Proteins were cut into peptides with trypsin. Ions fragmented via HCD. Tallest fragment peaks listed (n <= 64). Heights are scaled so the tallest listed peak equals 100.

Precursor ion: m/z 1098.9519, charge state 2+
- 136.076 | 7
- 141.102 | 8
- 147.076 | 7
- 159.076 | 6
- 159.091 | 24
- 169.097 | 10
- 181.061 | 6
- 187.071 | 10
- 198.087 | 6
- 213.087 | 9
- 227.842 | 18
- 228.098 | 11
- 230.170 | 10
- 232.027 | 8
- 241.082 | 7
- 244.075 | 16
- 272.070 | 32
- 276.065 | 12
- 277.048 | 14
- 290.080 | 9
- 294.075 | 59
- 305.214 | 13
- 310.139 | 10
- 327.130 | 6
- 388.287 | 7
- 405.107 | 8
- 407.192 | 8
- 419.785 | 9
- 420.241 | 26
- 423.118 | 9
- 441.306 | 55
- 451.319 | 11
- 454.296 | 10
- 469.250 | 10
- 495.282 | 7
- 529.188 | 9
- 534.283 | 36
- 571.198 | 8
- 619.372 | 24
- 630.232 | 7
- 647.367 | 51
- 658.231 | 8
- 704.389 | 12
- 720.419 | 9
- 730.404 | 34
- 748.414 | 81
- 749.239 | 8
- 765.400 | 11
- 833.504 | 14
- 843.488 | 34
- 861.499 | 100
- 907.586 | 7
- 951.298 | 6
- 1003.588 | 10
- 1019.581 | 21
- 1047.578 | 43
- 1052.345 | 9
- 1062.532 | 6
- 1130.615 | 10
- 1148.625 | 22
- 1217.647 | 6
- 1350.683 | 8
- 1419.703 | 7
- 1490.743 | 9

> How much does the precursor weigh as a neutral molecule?
2195.889 Da = 2 × (m/z − 1.00728).

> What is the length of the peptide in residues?
The peptide is 16 residues long.

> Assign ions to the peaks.
y2 (294.08) | y3 (423.12) | b1 (420.24) | b2 (534.28) | b3 (647.37) | b4 (748.41) | b5 (861.50) | b6 (1047.58) | b7 (1148.63) | b9 (1350.68) | y2-H2O (276.07) | y3-H2O (405.11) | y7-H3PO4 (749.24) | y9-H3PO4 (951.30) | y10-H3PO4 (1052.35) | b4-H2O (730.40) | b5-H2O (843.49) | b7-H2O (1130.62) | b8-H2O (1217.65) | b10-H3PO4 (1419.70) | b11-H3PO4 (1490.74) | a3 (619.37) | a4 (720.42) | a5 (833.50) | a6 (1019.58) | GE-CO internal (159.08) | GE internal (187.07) | EC[+57.0215]-H2O internal (272.07) | EC[+57.0215] internal (290.08) | Imm-W (159.09) | tag ion (305.21)

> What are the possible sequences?
[+304.2071]-DNLTLWTSDS[+79.9663]AGEEC[+57.0215]D
Confidence: 98%